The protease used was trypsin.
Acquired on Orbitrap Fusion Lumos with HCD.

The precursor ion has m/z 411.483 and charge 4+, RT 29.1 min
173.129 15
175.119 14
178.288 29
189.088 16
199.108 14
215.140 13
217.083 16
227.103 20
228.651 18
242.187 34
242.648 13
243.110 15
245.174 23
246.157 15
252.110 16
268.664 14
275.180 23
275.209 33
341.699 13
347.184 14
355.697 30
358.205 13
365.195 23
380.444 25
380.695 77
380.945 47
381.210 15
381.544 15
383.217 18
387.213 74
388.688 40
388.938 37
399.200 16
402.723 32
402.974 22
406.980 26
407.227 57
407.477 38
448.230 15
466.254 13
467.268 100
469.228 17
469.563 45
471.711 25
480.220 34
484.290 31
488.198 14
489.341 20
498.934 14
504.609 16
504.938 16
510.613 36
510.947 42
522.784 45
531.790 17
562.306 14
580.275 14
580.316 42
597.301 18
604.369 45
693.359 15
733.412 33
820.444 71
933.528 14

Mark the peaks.
y2 +KK = 275.209 | y4 +TI = 489.341 | y4++ = 245.174 | y5 +D = 604.369 | y6 +E = 733.412 | y7 +S = 820.444 | y8 +L = 933.528 | y8++ = 467.268 | y9++ +E = 531.790 | y10++ +P = 580.316 | y10+++ = 387.213 | y13+++ +KNQ = 510.613 | b2 +LK = 242.187 | b4 +NQ = 484.290 | b4++ = 242.648 | b6++ +PE = 355.697 | y6-H2O++ = 358.205 | y9-H2O++ = 522.784 | b6-NH3 = 693.359 | b6-NH3++ = 347.184 | precursor-H2O++++ = 406.980 | precursor-NH3++++ = 407.227 | int. SE-CO = 189.088 | int. PE-CO = 199.108 | int. TI = 215.140 | int. SE = 217.083 | int. PE = 227.103 | int. NQ = 243.110 | precursor-NH3++++ isotope = 407.477 | y13+++ isotope = 510.947

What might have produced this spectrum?
LKNQPELSEDTIKK
How sure: 99%